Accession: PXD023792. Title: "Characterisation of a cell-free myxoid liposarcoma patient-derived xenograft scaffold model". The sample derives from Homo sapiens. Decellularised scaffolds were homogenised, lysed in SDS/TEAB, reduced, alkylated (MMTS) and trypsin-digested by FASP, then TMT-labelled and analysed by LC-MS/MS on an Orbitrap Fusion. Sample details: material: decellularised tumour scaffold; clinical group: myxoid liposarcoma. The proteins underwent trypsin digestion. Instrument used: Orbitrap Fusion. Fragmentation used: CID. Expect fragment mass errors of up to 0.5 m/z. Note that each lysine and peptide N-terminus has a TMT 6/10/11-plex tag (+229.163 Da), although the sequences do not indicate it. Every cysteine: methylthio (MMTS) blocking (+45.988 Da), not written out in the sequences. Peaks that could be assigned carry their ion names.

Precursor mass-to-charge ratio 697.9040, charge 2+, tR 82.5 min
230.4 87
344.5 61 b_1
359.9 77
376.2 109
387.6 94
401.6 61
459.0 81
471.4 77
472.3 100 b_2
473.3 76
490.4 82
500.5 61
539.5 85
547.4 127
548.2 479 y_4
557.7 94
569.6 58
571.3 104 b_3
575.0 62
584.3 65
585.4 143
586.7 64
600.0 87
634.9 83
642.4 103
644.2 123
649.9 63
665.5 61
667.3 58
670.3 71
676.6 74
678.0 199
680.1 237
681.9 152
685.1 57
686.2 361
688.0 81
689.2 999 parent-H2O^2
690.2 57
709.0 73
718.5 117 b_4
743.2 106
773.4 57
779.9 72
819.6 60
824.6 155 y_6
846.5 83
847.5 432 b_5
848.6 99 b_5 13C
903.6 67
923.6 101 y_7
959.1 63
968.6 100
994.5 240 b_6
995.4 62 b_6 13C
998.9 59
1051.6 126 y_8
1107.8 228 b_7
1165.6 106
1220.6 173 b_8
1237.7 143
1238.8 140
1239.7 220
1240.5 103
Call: NQVFEFLIR [0.99]
Mods: only the fixed ones; Elemental formula: C63[13C]4H104N15[15N]O16; Calculated monoisotopic mass: 1393.7921 Da; Precursor mass error: +1.0 ppm; Matched intensity: 42%; Backbone bonds with an ion: 8 of 8; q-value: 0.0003; Protein match: Vacuolar protein sorting-associated protein 8 homolog (VPS8, Q8N3P4); Location: 753-761; Organism: Homo sapiens; Measured neutral mass: 1393.793 Da; Order taken from the database: none